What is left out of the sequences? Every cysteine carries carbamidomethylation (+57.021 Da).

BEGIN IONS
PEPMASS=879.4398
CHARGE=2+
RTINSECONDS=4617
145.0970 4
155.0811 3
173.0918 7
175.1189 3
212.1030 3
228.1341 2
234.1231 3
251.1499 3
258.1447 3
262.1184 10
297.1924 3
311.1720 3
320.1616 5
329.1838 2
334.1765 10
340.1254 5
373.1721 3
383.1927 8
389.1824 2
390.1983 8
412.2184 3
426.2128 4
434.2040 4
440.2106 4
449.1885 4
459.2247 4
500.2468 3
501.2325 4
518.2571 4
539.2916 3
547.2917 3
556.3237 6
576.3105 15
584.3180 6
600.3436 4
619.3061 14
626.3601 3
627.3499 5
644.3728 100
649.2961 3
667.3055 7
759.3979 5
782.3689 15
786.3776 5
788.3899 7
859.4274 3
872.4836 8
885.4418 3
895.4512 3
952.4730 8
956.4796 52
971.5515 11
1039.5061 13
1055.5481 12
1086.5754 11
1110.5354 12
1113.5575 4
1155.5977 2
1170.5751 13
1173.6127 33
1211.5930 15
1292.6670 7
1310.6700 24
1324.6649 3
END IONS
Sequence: TAFNLTASGIYTQNEK
Probability: 0.99
Alternative assignments: nothing close
Modified residues: none
Precursor mass error: +1.1 ppm
Matched intensity: 26%
Cleavages seen: 12 of 15
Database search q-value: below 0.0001
From protein: Cytosol aminopeptidase (g.22067, A0A1B6F8M8)
Measured neutral mass: 1756.865 Da
Order not fixed by the main ion series: T1-A2, N14-K16
Interpreted peaks: 145.0970 a2+ | 155.0811 b2-H2O+ | 173.0918 b2+ | 258.1447 y2-H2O+ | 311.1720 int(NLT-H2O) | 320.1616 b3+ | 329.1838 int(NLT) | 373.1721 y3-NH3+ | 390.1983 y3+ | 434.2040 b4+ | 500.2468 y4-H2O+ | 501.2325 y4-NH3+ | 518.2571 y4+ | 547.2917 b5+ | 619.3061 y5+ | 782.3689 y6+ | 788.3899 b8-H2O+ | 895.4512 y7+ | 952.4730 y8+ | 1039.5061 y9+ | 1110.5354 y10+ | 1211.5930 y11+ | 1324.6649 y12+
Likely also present: LGYIHSDVLDPTLTGR (2+, m/z 878.97): 175.1189 y1+ | 334.1765 b3+ | 584.3180 b5+ | 644.3728 y6+ | 759.3979 y7+ | 786.3776 b7+ | 872.4836 y8+ | 885.4418 b8+ | 971.5515 y9+ | 1086.5754 y10+ | 1113.5575 b10+ | 1173.6127 y11+ | 1310.6700 y12+

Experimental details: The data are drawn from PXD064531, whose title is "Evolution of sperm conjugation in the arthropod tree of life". The sample: organism: Cuerna striata; material: spermatostyles (pooled from several males); extract: SDS-PAGE gel slice, in-gel tryptic digest; fraction: gel slice 3. The sample was digested using trypsin. Source instrument: Orbitrap Fusion Lumos.